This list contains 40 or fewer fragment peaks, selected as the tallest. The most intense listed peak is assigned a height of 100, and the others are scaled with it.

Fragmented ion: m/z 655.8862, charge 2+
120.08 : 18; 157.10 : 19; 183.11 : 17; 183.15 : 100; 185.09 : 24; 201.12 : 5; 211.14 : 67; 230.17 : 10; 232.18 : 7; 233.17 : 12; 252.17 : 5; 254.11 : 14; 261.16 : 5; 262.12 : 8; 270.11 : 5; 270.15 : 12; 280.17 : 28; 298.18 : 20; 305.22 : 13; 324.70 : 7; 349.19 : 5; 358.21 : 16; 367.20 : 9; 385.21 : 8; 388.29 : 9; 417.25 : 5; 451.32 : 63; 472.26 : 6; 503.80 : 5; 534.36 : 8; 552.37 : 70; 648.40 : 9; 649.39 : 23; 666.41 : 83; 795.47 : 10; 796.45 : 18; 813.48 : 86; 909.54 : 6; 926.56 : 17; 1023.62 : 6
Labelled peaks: 120.08 -> imm. F | 157.10 -> SP-CO internal | 183.11 -> b2-H2O | 183.15 -> PL-CO internal | 185.09 -> SP internal | 201.12 -> b2 | 211.14 -> PL internal | 233.17 -> LF-CO internal | 261.16 -> LF internal | 262.12 -> FN internal | 270.15 -> b3-H2O | 280.17 -> SPL-H2O internal | 298.18 -> SPL internal | 305.22 -> whole tag | 358.21 -> PLF internal | 367.20 -> b4-H2O | 385.21 -> b4 | 451.32 -> y1 | 472.26 -> PLFN internal | 503.80 -> y6-NH3(2+) | 534.36 -> y2-H2O | 552.37 -> y2 | 648.40 -> y3-H2O | 649.39 -> y3-NH3 | 666.41 -> y3 | 795.47 -> y4-H2O | 796.45 -> y4-NH3 | 813.48 -> y4 | 909.54 -> y5-NH3 | 926.56 -> y5 | 1023.62 -> y6
ID: ISSPLFNTK(tmtpro)
Conf.: 99%
Bond coverage: 7 of 8; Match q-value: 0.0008; Protein: UDP-N-acetylglucosamine--peptide N-acetylglucosaminyltransferase 110 kDa subunit (Ogt, Q8CGY8); Residues: 1002-1010; Species: Mus musculus; Observed mass: 1309.758 Da

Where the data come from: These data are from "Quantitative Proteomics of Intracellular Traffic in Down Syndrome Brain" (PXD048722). The specimen is from Mus musculus. Experimental condition: strain: Ts65Dn x B6C3F1 offspring; material: cerebral cortex synaptic fraction; extract: Triton-insoluble synaptic fraction. Digestion enzyme: trypsin. The mass spectrometer was Orbitrap Fusion.